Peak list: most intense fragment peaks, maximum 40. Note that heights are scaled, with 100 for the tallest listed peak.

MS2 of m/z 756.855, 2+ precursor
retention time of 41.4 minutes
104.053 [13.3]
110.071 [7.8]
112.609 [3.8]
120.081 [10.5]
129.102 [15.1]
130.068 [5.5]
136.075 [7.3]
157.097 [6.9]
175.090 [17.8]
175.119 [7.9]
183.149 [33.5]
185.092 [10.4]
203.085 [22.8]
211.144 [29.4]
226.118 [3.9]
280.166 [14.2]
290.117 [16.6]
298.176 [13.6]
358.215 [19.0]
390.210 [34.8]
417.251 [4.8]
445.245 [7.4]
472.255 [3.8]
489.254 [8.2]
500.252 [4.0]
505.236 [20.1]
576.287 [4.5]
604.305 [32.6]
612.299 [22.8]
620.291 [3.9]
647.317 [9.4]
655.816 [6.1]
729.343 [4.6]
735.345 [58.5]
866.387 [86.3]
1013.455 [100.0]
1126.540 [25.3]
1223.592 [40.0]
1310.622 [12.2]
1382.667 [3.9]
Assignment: MASPLFMMVDSGAR - confident, 99%
Modifications: none | Chemical formula: C64H105N17O19S3 | Monoisotopic mass: 1511.6935 Da | Explained intensity: 91% | From protein: DNA-directed RNA polymerase subunit beta' (rpoC, B2UQY1) | Location: 720-733 | Observed mass: 1511.695 Da
Marked peaks: y9 at 1013.455; y8 at 866.387; y7 at 735.345; y11 at 1223.592; y4 at 390.210; int PL-CO at 183.149; y6 at 604.305; int PL at 211.144; y10 at 1126.540; b2 at 203.085; y11^2+ at 612.299; y5 at 505.236; int PLF at 358.215; a2 at 175.090; b3 at 290.117; int SPL-H2O at 280.166; int SPL at 298.176; Imm-M at 104.053; y12 at 1310.622; Imm-F at 120.081; int SP at 185.092; b6 at 647.317; int PLFM at 489.254; y1 at 175.119; int SPLF at 445.245; int SP-CO at 157.097; y12^2+ at 655.816; b5 at 500.252; int PLFMM at 620.291

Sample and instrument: The sample originates from Akkermansia muciniphila ATCC BAA-835. The digesting enzyme was trypsin. Spectra from Orbitrap Exploris 480, fragmentation method HCD.